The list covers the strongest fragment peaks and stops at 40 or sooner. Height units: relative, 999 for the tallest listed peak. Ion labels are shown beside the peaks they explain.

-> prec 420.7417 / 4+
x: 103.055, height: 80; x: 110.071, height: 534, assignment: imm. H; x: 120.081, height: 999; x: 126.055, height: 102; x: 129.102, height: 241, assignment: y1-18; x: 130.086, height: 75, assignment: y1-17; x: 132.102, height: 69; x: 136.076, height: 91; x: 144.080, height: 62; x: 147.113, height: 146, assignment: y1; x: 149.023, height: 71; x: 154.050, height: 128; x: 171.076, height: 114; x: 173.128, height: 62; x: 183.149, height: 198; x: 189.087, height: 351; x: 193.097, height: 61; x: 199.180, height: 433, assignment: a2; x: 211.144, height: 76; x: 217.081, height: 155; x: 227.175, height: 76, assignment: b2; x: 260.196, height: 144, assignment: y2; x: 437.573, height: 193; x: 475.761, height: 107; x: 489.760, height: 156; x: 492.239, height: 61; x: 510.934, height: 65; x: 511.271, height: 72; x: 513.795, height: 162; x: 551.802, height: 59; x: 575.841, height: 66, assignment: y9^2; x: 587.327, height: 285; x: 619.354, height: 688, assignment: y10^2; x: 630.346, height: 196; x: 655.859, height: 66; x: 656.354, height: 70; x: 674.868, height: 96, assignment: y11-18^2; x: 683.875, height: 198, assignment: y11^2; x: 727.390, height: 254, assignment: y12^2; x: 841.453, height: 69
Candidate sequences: {"LLSESNERLQLHLK": "90%"}
Chemical formula: C73H126N22O23 | Calculated mass: 1678.9366 Da | Error: +0.6 ppm | Share of listed intensity explained: 41% | Neutral mass: 1678.938 Da | Residues whose order the peaks leave open: N6-H12

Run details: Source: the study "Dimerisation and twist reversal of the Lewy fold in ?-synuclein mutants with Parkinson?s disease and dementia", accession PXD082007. Source organism: Homo sapiens. Sarkosyl-insoluble pellets dissolved in hexafluoroisopropanol, dried, reduced/alkylated in urea, digested with Lys-C then trypsin, desalted on C18/Poros R3 stage tips; label-free LC-MS/MS on Q Exactive Plus Orbitrap. Digestion of the proteins employed trypsin. Ions fragmented via HCD.